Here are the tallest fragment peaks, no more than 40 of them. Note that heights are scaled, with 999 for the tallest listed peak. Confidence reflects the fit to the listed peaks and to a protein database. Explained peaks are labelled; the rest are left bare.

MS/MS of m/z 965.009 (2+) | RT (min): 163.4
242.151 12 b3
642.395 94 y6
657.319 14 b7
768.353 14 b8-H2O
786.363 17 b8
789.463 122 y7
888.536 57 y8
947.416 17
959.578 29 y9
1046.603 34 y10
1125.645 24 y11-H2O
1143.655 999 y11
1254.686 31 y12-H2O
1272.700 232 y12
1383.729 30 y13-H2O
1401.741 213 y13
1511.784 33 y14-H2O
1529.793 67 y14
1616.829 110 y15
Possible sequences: {"AGLASQEEPSAVFPTIVGR": "near certain"}
Modifications: none
Elemental formula: C85H137N23O28
Monoisotopic mass: 1928.0003 Da
Cleavages seen: 11 of 18
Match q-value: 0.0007
Taxon: Toxoplasma gondii

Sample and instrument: Species in the dataset: Homo sapiens and Toxoplasma gondii RH. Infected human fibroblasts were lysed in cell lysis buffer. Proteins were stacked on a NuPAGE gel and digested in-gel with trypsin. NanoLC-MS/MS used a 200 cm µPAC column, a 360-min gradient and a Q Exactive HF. Conditions of this sample: strain: RH AP2XII-1 mAID / AP2XI-2 mAID; material: infected human foreskin fibroblast cells; genotype: AP2XII-1 and AP2XI-2 conditional double knockdown (auxin-inducible degron); treatment: indole-3-acetic acid (AP2 depletion); time: 48 h; medium: DMEM with 10% fetal bovine serum. The enzyme used for digestion was trypsin. Tandem mass spectra were obtained on Q Exactive HF.